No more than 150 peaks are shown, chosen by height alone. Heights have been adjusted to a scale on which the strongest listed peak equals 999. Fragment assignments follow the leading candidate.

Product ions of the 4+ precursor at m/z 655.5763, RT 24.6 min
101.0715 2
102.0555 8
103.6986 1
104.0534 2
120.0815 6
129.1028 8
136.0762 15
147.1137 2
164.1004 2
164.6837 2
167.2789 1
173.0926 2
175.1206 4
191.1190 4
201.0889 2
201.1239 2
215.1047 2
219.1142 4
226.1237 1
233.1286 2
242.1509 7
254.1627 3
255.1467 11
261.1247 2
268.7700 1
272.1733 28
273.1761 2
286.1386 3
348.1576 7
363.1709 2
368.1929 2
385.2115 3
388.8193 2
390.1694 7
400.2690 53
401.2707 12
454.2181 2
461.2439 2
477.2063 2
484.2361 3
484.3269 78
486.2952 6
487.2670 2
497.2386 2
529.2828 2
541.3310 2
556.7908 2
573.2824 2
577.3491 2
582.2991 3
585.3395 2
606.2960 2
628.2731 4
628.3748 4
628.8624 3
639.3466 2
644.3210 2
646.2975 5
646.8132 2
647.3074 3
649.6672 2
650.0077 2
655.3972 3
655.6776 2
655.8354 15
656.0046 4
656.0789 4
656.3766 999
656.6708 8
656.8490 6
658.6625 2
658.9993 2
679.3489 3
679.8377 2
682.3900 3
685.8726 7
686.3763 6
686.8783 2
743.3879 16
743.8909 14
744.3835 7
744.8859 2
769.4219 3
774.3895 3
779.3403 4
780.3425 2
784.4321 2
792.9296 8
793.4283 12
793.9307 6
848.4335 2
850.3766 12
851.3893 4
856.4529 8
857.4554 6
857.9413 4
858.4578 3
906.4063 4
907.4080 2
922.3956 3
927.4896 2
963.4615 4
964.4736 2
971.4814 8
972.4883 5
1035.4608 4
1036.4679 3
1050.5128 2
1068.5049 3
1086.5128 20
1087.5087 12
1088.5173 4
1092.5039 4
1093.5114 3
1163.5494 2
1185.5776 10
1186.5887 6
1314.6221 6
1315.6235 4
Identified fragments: y1 (147.11) | y3 (400.27) | y9²⁺ (541.33) | y11²⁺ (628.37) | y12²⁺ (685.87) | y13²⁺ (743.39) | y14²⁺ (792.93) | y17³⁺ (658.66) | y20³⁺ (774.39) | b2 (242.15) | b6 (646.30) | b8 (906.41) | b9 (1035.46) | y1-H2O (129.10) | y15-H2O²⁺ (848.43) | b6-H2O (628.27) | int. SPSI (385.21) | int. PYE (390.17) | int. PSIIRD (682.39) | imm(Q) (101.07) | imm(E) (102.06) | imm(M) (104.05) | imm(Y) (136.08) | y3+i (401.27) | y17³⁺+i (659.00) | y12²⁺+i (686.38) | y12²⁺+2i (686.88) | y13²⁺+i (743.89) | y14²⁺+i (793.43) | y14²⁺+2i (793.93) | b8+i (907.41) | b9+i (1036.47)
Best candidate: LQGEMSPYEVDDSSPSIIRDPRK
Reliability: 90%
Other contenders: none close
Modified residues: none
Chemical formula: C111H179N31O40S
Calculated mass: 2618.2646 Da
Precursor mass error: +4.4 ppm
Explained intensity: 14%
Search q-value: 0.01
From protein: NAD(P)-dependent iron-only hydrogenase catalytic subunit (SAMN02745219_01250, A0A1M6EME0)
Residues: 125-147
Further peaks fit a co-eluting peptide: FAEIANEMTER (2+, m/z 655.81): y1 (175.12) | b2 (219.11) | b3 (348.16) | b4 (461.24) | y6 (779.34) | y7 (850.38) | y8 (963.46) | y9 (1092.50) | y10 (1163.55)

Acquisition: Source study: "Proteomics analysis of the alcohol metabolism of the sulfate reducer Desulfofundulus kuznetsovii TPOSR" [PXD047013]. The specimen is from Desulfofundulus sp. TPOSR. Sample details: strain: TPOSR (DSM 110707); genome: GCF_011393055.1; material: cells; treatment: methanol (20 mM) as electron donor; time: mid-exponential phase. Peptides were generated by digestion with trypsin. Spectra from Orbitrap Exploris 480, fragmentation method HCD.